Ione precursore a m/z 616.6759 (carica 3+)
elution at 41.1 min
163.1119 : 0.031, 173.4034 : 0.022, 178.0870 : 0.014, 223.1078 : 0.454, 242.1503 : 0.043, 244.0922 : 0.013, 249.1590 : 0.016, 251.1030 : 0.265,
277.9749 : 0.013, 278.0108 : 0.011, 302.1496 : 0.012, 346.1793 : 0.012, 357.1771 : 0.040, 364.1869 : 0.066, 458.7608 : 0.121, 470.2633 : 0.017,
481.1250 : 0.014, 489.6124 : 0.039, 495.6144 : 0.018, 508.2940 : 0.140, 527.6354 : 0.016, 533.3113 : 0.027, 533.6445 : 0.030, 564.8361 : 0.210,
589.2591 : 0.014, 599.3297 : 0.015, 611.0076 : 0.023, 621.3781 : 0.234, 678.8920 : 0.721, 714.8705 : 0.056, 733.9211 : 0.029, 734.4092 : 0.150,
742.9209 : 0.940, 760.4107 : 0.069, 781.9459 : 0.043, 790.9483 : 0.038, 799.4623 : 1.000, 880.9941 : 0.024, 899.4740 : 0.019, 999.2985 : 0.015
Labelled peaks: 223.1078 a2, 242.1503 int. LQ, 244.0922 int. QD, 251.1030 b2, 346.1793 b3-H2O, 357.1771 int. LQD, 364.1869 b3, 458.7608 y8^2+, 470.2633 int. LQDL, 495.6144 y13^3+, 508.2940 y9^2+, 533.3113 y14^3+, 533.6445 y14^3+ iso1, 564.8361 y10^2+, 589.2591 b5-H2O, 621.3781 y11^2+, 678.8920 y12^2+, 733.9211 y13-H2O^2+, 734.4092 y13-NH3^2+, 742.9209 y13^2+, 760.4107 y7, 790.9483 y14-NH3^2+, 799.4623 y14^2+, 880.9941 y15^2+
First choice: SYLQDLLVRPFQGVGR
P(correct): 0.99
Also possible: none found
Formula: C84H134N24O23; Share of listed intensity explained: 93%; Taxon: Ferrimicrobium acidiphilum; Observed mass: 1847.006 Da; Residues the ladder does not order: P10-R16

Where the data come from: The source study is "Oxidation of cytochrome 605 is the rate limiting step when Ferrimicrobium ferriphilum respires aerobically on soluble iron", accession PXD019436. Derived from Ferrimicrobium acidiphilum DSM 19497. Conditions of this sample: strain: DSM 19497; material: cells. Digestion was done with trypsin. Setup: Orbitrap Fusion, HCD.